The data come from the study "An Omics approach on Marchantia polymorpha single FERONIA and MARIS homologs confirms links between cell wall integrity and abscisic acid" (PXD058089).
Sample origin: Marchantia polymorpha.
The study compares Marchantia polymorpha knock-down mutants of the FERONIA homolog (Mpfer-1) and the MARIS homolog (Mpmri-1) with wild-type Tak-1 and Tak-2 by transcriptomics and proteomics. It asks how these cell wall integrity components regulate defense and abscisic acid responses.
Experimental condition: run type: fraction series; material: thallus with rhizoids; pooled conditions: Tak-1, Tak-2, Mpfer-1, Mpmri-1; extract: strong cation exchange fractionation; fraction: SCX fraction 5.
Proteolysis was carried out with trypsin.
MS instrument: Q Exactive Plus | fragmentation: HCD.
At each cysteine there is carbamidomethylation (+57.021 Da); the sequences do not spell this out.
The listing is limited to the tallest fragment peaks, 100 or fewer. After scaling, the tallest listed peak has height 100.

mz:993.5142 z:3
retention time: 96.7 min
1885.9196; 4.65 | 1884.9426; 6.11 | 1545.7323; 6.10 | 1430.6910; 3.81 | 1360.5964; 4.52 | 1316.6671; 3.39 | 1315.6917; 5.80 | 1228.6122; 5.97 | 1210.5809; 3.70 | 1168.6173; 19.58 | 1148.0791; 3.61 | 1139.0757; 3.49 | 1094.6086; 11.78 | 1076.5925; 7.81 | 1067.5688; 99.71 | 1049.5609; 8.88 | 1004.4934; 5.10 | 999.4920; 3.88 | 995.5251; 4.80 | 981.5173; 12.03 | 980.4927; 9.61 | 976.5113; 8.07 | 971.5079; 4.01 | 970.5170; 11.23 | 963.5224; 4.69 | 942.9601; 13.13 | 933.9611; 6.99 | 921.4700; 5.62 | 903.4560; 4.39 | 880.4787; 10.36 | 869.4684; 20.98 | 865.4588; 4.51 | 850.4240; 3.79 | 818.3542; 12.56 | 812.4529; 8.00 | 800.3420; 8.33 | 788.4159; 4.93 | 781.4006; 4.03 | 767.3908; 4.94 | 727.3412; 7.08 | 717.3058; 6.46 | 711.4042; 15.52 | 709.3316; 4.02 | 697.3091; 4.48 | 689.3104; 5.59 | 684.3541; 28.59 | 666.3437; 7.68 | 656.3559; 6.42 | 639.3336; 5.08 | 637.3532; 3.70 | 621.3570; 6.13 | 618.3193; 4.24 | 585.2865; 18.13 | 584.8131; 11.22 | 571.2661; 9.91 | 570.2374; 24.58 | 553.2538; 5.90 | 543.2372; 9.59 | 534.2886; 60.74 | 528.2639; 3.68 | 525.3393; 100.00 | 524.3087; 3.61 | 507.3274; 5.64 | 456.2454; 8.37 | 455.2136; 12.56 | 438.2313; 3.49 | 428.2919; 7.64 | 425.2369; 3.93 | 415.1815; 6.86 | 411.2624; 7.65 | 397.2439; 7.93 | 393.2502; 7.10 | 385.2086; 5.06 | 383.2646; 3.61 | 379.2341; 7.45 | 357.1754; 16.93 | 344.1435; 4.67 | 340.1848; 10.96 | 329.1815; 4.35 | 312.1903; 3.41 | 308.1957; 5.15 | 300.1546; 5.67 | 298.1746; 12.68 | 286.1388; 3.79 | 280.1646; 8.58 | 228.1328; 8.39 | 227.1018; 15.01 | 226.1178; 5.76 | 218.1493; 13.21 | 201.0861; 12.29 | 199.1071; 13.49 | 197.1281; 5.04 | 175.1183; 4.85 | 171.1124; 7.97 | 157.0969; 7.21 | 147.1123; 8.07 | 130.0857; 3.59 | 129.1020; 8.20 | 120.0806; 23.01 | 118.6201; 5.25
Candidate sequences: {"GVAEVDLPVTLPEIDDFTPTGTGEPPLAK": "confident"}
PTMs: none; Molecular formula: C134H212N30O46; Precursor mass error: +1.2 ppm; Explained intensity: 79%; Bond coverage: 23 of 28
Ions assigned: [(120.0806, "immonium F"), (129.1020, "a2"), (130.0857, "y1-NH3"), (147.1123, "y1"), (157.0969, "b2"), (171.1124, "int VA"), (197.1281, "int PV"), (199.1071, "int TP"), (201.0861, "int AE"), (218.1493, "y2"), (227.1018, "int PE"), (228.1328, "b3"), (280.1646, "int PVT-H2O"), (298.1746, "int PVT"), (300.1546, "int VAE"), (308.1957, "int PPL"), (312.1903, "int TLP"), (329.1815, "a4"), (340.1848, "int LPE"), (344.1435, "int EVD"), (357.1754, "b4"), (379.2341, "int PPLA"), (411.2624, "y4-NH3"), (415.1815, "int AEVD"), (425.2369, "int VDLP"), (428.2919, "y4"), (438.2313, "b5-H2O"), (455.2136, "int PEID"), (456.2454, "b5"), (525.3393, "y5"), (534.2886, "y11++"), (543.2372, "int PTGTGE"), (553.2538, "b6-H2O"), (570.2374, "int PEIDD"), (571.2661, "b6"), (584.8131, "y12++"), (637.3532, "y6-NH3"), (656.3559, "a7"), (666.3437, "b7-H2O"), (684.3541, "b7"), (711.4042, "y7"), (717.3058, "int PEIDDF"), (781.4006, "b8"), (812.4529, "y8"), (869.4684, "y9"), (880.4787, "b9"), (933.9611, "y18-H2O++"), (942.9601, "y18++"), (963.5224, "b10-H2O"), (970.5170, "y10"), (981.5173, "b10"), (999.4920, "y19++"), (1049.5609, "y11-H2O"), (1067.5688, "y11"), (1076.5925, "b11-H2O"), (1094.6086, "b11"), (1139.0757, "y22-H2O++"), (1148.0791, "y22++"), (1168.6173, "y12"), (1315.6917, "y13"), (1430.6910, "y14"), (1545.7323, "y15"), (1884.9426, "y18")]